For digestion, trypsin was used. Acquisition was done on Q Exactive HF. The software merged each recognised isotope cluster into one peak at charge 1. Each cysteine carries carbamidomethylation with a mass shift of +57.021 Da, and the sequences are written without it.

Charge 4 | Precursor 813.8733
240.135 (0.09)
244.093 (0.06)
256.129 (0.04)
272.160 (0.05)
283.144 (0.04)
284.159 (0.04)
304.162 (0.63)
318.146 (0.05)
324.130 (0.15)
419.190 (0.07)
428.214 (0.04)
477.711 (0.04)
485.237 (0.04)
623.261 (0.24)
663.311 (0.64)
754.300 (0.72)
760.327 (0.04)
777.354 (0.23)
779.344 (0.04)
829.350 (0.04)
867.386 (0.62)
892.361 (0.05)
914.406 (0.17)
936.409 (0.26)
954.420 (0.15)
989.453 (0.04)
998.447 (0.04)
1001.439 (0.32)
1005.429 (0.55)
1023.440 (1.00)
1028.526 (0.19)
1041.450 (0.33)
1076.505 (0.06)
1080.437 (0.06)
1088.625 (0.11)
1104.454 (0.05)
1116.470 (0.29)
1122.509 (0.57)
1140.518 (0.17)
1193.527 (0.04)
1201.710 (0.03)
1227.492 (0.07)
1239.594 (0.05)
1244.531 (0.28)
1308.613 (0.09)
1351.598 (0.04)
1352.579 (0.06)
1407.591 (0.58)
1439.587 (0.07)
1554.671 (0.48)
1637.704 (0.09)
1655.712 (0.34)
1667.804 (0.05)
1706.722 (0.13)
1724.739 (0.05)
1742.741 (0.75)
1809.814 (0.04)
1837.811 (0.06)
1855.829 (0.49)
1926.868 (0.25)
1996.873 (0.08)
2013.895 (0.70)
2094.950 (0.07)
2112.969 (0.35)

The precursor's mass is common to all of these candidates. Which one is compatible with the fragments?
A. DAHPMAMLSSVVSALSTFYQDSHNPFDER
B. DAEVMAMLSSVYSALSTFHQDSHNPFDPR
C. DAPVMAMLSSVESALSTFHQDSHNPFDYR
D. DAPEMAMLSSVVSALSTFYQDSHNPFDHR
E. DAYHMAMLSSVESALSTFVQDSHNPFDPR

A, DAHPMAMLSSVVSALSTFYQDSHNPFDER.

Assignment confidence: 99%
Peaks accounted for: 244.093 -> int. QD | 272.160 -> int. SAL | 304.162 -> y2 | 324.130 -> b3 | 419.190 -> y3 | 477.711 -> b9(2+) | 623.261 -> b6 | 663.311 -> y5 | 754.300 -> b7 | 760.327 -> y6-NH3 | 777.354 -> y6 | 867.386 -> b8 | 914.406 -> y7 | 936.409 -> b9-H2O | 954.420 -> b9 | 998.447 -> y17-H2O(2+) | 1001.439 -> y8 | 1023.440 -> b10-H2O | 1041.450 -> b10 | 1116.470 -> y9 | 1122.509 -> b11-H2O | 1140.518 -> b11 | 1227.492 -> y10-NH3 | 1239.594 -> b12 | 1244.531 -> y10 | 1308.613 -> b13-H2O | 1407.591 -> y11 | 1554.671 -> y12 | 1637.704 -> y13-H2O | 1655.712 -> y13 | 1724.739 -> y14-H2O | 1742.741 -> y14 | 1837.811 -> y15-H2O | 1855.829 -> y15 | 1926.868 -> y16 | 1996.873 -> y17-NH3 | 2013.895 -> y17 | 2094.950 -> y18-H2O | 2112.969 -> y18